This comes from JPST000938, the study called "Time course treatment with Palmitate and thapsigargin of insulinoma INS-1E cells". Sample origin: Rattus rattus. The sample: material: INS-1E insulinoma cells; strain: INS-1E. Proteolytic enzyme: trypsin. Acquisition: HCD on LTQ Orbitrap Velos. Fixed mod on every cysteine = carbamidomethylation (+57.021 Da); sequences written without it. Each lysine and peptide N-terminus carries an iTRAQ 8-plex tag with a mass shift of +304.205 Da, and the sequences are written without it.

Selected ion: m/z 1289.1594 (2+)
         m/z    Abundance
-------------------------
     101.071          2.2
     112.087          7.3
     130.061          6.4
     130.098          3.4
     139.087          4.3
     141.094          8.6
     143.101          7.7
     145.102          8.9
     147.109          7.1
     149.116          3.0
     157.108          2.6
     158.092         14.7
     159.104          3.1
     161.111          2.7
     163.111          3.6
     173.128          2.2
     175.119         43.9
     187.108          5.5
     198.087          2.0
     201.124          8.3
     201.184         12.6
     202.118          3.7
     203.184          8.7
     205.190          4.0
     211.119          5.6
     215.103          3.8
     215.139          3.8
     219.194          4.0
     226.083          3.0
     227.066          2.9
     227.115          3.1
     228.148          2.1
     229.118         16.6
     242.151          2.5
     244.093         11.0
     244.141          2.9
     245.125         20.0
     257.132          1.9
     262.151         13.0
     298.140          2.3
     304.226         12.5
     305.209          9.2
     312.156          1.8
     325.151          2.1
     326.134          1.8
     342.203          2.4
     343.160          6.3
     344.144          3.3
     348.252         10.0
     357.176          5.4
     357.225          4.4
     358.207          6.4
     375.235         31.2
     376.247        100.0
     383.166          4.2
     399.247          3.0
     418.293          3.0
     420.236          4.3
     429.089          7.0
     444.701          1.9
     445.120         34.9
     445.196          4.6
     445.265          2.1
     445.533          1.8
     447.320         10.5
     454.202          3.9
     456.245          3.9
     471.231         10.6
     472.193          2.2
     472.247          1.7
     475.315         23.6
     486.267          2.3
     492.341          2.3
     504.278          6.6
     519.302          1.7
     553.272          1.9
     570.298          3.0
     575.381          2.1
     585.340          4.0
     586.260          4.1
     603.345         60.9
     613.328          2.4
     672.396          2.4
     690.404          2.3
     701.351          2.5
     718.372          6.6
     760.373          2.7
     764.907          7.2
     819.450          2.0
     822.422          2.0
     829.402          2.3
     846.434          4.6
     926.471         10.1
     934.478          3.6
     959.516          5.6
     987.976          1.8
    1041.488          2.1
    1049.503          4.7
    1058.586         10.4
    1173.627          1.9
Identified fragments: y(1) at 175.119, y(2) at 262.151, y(3) at 375.235, y(4) at 504.278, y(5) at 603.345, y(6) at 718.372, y(7) at 846.434, y(8) at 959.516, y(9) at 1058.586, y(13)^2+ at 764.907, y(14)^2+ at 822.422, b(1) at 376.247, b(2) at 475.315, b(4) at 690.404, b(5) at 819.450, b(6) at 934.478, b(7) at 1049.503, b(11)^2+ at 760.373, b(15)^2+ at 987.976, y(1)-18 at 157.108, y(1)-17 at 158.092, y(2)-18 at 244.141, y(2)-17 at 245.125, y(3)-18 at 357.225, y(3)-17 at 358.207, y(4)-18 at 486.267, y(5)-18 at 585.340, y(6)-17 at 701.351, y(7)-17 at 829.402, b(4)-18 at 672.396, a(1) at 348.252, a(2) at 447.320, a(3) at 575.381, IS-28 internal at 173.128, DV-28 internal at 187.108, IS internal at 201.124, DV internal at 215.103, AR internal at 228.148, VE internal at 229.118, IQ internal at 242.151, QD internal at 244.093, DVE-18 internal at 326.134, VEI internal at 342.203, QDV internal at 343.160, DVE internal at 344.144, IQD internal at 357.176, QDVI internal at 456.245, DARQ internal at 471.231, Imm-Q at 101.071, Imm-R-17 at 112.087, whole tag at 305.209
Ranking:
- AVQSEDDARQDVIQDVEISR: 0.99
Elemental formula: C99[13C]7H177N32[15N]O41
From protein: MAP kinase-activating death domain protein (Madd, O08873)
Residues: 965-984
Measured neutral mass: 2576.304 Da